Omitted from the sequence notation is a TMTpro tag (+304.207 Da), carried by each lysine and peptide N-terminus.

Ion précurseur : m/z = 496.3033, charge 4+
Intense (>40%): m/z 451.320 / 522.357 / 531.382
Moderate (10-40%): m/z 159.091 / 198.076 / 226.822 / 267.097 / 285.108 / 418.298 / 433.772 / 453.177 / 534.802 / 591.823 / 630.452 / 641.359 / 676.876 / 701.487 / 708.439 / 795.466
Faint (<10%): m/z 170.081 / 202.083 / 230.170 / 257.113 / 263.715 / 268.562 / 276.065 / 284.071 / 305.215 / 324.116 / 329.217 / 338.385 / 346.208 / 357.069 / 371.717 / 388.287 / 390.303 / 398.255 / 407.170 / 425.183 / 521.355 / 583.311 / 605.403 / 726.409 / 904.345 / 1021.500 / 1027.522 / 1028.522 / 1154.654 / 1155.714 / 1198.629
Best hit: LIVAVNSDASTKR 0.99
Monoisotopic mass: 1981.1817 Da | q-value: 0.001 | Neutral mass: 1981.184 Da | Stretches of unproven order: S7-D8, S10-R13
Fragment assignments: 305.215 tag ion, 390.303 a1, 398.255 y4^2+, 418.298 b1, 433.772 y5^2+, 531.382 b2, 534.802 y7^2+, 583.311 y8-NH3^2+, 591.823 y8^2+, 630.452 b3, 641.359 y9^2+, 676.876 y10^2+, 701.487 b4, 726.409 y11^2+

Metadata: Cleaved with trypsin. MS used: Orbitrap Fusion Lumos.